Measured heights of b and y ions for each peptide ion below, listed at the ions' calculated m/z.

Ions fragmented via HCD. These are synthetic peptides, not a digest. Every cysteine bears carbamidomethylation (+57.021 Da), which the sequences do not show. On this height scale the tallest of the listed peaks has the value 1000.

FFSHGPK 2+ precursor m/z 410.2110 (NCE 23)
147.113 | 29 y1
244.166 | 34 y2
263.143 | 17 y5++
295.144 | 182 b2
301.187 | 129 y3
336.677 | 117 y6++
382.176 | 17 b3
438.246 | 65 y4
519.235 | 35 b4
525.278 | 1000 y5
576.257 | 31 b5
672.346 | 466 y6

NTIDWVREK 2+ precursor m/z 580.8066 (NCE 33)
147.113 | 39 y1
216.098 | 328 b2
276.155 | 18 y2
329.182 | 38 b3
359.206 | 49 y5++
416.719 | 46 y6++
432.257 | 104 y3
444.209 | 37 b4
473.261 | 120 y7++
523.785 | 116 y8++
531.325 | 172 y4
717.404 | 489 y5
832.431 | 1000 y6
885.458 | 14 b7
945.515 | 556 y7
1014.500 | 16 b8
1046.563 | 36 y8

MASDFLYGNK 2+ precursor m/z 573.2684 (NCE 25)
147.113 | 65 y1
203.085 | 436 b2
261.156 | 40 y2
290.117 | 104 b3
318.177 | 160 y3
371.200 | 17 y6++
405.144 | 139 b4
472.230 | 25 y8++
481.241 | 214 y4
507.748 | 64 y9++
552.212 | 21 b5
594.325 | 181 y5
665.296 | 36 b6
741.393 | 345 y6
828.360 | 16 b7
856.420 | 211 y7
943.452 | 1000 y8
1014.489 | 520 y9

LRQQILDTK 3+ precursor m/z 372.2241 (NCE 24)
147.113 | 137 y1
199.629 | 29 b3++
238.639 | 53 y4++
248.160 | 941 y2
263.658 | 201 b4++
270.192 | 117 b2
295.181 | 5 y5++
320.200 | 38 b5++
363.187 | 423 y3
398.251 | 148 b3
476.271 | 974 y4
501.291 | 180 y8++
526.310 | 1000 b4
589.356 | 188 y5
639.394 | 214 b5
717.414 | 4 y6
752.478 | 4 b6